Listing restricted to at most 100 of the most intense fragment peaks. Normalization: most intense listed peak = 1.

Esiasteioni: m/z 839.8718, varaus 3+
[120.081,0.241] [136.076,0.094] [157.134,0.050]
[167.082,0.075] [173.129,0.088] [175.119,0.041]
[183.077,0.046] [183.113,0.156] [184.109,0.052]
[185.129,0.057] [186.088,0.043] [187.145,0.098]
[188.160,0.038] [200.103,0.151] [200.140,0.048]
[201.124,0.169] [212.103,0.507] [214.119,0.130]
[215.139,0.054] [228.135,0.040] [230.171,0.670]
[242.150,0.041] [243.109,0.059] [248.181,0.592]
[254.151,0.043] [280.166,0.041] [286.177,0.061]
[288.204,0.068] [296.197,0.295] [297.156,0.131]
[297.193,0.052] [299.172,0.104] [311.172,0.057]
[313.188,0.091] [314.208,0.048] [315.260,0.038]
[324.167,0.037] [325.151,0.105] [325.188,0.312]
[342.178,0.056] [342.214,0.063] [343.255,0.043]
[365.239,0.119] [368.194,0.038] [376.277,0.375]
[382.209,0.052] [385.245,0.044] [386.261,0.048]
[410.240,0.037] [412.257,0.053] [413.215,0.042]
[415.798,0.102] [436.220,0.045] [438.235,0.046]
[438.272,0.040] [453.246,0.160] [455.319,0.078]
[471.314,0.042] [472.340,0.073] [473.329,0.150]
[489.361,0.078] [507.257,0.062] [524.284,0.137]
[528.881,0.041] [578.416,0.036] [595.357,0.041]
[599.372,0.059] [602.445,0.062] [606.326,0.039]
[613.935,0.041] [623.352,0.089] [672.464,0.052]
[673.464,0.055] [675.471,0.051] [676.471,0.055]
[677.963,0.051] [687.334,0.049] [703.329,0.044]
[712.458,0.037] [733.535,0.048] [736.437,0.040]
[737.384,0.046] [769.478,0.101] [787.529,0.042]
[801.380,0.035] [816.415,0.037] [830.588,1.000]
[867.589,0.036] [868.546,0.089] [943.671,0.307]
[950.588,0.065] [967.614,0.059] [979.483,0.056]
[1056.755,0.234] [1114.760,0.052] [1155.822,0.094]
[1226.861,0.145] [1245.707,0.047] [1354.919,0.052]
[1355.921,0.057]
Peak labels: 173.129 -> a2 | 183.113 -> b2-18 | 201.124 -> b2 | 214.119 -> int(GGV) | 230.171 -> cleaved tag | 243.109 -> int(QGG) | 286.177 -> int(TIA) | 296.197 -> b3-18 | 299.172 -> int(QAV) | 313.188 -> int(IAQ) | 314.208 -> b3 | 325.188 -> int(LPN) | 342.178 -> int(QGGV) | 376.277 -> y1 | 385.245 -> b4 | 412.257 -> int(IQAV) | 415.798 -> y3(2+) | 438.272 -> int(LPNI) | 453.246 -> int(PNIQ) | 472.340 -> y4(2+) | 524.284 -> int(PNIQA) | 528.881 -> y5(2+) | 578.416 -> y6(2+) | 613.935 -> y7(2+) | 623.352 -> int(PNIQAV) | 677.963 -> y8(2+) | 733.535 -> y2 | 830.588 -> y3 | 943.671 -> y4 | 1056.755 -> y5 | 1155.822 -> y6 | 1226.861 -> y7 | 1354.919 -> y8 | 1355.921 -> y8 isotope
Match: VTIAQGGVLPNIQAVLLPK[TMT6plex]K[TMT6plex]
Match confidence: 0.99
Runners-up: none in contention
PTMs: a TMT 6/10/11-plex tag on K19 and a TMT 6/10/11-plex tag on K20
Formula: C111[13C]8H207N27[15N]2O29
Calculated monoisotopic mass: 2516.5824 Da
Mass error: +4.4 ppm
Intensity explained: 52%
Cleavages seen: 11 of 19
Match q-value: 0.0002
Observed mass: 2516.594 Da

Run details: Sampled organism(s): Mus musculus. Experimental condition: material: spinal cord, Triton X-100 insoluble fraction; extract: 0.5% Triton X-100 insoluble fraction. Peptides were produced with trypsin as the protease. Spectra were acquired on Orbitrap Fusion Lumos.